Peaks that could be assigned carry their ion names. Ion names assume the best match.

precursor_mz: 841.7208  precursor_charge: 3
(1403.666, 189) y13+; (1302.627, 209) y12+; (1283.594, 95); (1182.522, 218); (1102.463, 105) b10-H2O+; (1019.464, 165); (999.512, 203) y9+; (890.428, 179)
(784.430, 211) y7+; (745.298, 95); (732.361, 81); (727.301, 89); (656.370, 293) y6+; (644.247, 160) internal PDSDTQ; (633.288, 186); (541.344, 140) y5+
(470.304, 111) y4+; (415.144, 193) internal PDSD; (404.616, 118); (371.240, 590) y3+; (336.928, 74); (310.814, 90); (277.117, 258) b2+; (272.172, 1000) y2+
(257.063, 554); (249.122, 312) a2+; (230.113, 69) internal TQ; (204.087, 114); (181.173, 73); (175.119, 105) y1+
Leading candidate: FEPDSDTQTVTSSENTQDAVVPR 99%
Calculated monoisotopic mass: 2522.1409 Da
Precursor error: -0.1 ppm
Share of listed intensity explained: 66%
Bond coverage: 11 of 22
From protein: U2 snRNP component HSH155 (HSH155, P49955)
Taxon: Saccharomyces cerevisiae

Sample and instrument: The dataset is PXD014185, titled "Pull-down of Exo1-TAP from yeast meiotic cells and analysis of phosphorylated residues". Sample: Saccharomyces cerevisiae. Recorded for this sample: strain: VBD2070; material: meiotic cells; genotype: ndt80 deletion, Exo1-TAP, inducible CDC5; treatment: CDC5 induction; time: 8 h 15 min in meiosis (1 h 15 min after CDC5 induction); medium: sporulation medium; extract: Exo1-TAP pull-down, excised gel band. Peptides were produced with trypsin as the protease. Tandem mass spectra were obtained on Q Exactive HF-X by means of HCD fragmentation.